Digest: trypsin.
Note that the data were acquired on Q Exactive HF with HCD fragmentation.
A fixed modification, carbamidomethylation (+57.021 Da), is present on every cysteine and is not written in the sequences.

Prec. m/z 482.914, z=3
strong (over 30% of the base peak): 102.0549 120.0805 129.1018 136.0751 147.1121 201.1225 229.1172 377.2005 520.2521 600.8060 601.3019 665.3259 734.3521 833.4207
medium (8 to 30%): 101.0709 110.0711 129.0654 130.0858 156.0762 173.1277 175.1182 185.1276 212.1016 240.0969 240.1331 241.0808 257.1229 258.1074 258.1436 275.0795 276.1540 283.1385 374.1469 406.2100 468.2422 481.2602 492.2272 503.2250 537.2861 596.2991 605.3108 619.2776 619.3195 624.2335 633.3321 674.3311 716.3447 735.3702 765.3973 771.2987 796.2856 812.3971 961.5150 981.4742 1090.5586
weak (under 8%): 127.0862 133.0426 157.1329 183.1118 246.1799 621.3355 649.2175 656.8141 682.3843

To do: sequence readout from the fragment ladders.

The neutral mass is 1445.720 Da for the 3+ precursor at m/z 482.914.

With water plus a proton (19.018) as the starting point, the y ladder from the C-terminus reads:
y1 147.1121: +128.0943 = K
y2 276.1540: +129.0419 = E
y3 377.2005: +101.0465 = T
y4 492.2272: +115.0267 = D
y5 605.3108: +113.0836 = L/I
y6 734.3521: +129.0413 = E
y7 833.4207: +99.0686 = V
y8 961.5150: +128.0943 = K
y9 1090.5586: +129.0436 = E
Delta (MH+ - last y): 356.17 = unidentified residues

That gives [356.17 Da]EKVELDTEK; these steps do not settle the rest. L is written for L/I.

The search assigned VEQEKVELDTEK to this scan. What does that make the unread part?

VEQ accounts for the 356.17 gap (calc. 356.170).
Total: 1445.725 Da calculated, 1445.720 Da from the precursor.

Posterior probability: 99%
What each peak is: 101.0709 imm. Q | 102.0549 imm. E | 129.1018 y1-18 | 130.0858 y1-17 | 147.1121 y1 | 201.1225 a2 | 229.1172 b2 | 240.0969 internal EQ-18 | 258.1074 internal EQ | 258.1436 y2-18 | 276.1540 y2 | 377.2005 y3 | 481.2602 y8^2 | 492.2272 y4 | 596.2991 b5-18 | 600.8060 y10-18^2 | 601.3019 y10-17^2 | 605.3108 y5 | 665.3259 y11-18^2 | 674.3311 y11^2 | 716.3447 y6-18 | 734.3521 y6 | 833.4207 y7 | 961.5150 y8 | 1090.5586 y9
Likely also present: NSEHTNFVNCVK (3+, m/z 483.56): 246.1799 y2 | 406.2100 y3 | 520.2521 y4 | 619.3195 y5 | 981.4742 y8